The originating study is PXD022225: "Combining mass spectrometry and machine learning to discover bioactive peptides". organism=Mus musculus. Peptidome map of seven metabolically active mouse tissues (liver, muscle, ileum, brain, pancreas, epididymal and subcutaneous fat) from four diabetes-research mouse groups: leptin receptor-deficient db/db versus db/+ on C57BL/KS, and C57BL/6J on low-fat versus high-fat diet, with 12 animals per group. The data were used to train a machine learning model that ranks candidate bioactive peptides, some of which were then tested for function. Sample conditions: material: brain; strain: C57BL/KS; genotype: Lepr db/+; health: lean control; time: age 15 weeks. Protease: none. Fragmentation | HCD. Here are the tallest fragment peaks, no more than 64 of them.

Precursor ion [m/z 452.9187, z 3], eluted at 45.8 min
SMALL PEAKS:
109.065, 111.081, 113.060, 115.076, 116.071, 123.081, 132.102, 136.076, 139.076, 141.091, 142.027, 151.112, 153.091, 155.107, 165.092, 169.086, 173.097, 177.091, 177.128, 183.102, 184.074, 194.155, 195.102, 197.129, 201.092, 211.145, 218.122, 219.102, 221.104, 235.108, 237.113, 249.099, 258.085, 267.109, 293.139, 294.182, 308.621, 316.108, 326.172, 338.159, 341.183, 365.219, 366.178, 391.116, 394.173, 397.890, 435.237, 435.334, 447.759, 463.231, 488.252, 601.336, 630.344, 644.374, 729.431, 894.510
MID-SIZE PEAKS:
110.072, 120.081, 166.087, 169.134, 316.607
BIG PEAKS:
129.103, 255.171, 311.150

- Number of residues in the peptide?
  11 residues.

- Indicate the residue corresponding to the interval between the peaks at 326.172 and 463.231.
  The spacing of 137.059 matches histidine (H), whose residue mass is 137.059.

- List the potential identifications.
  PVEHPDKFLKF - almost certain

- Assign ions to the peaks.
  120.081,imm F
166.087,y1+
169.134,a2+
110.072,imm H
197.129,b2+
447.759,y7++
294.182,y2+
463.231,b4+
601.336,internal-PDKFL
894.510,y7+
366.178,internal-VEH
630.344,y10++
435.237,a4+
326.172,b3+
488.252,internal-PDKF
729.431,internal-PDKFLK
341.183,internal-PDK
338.159,b6++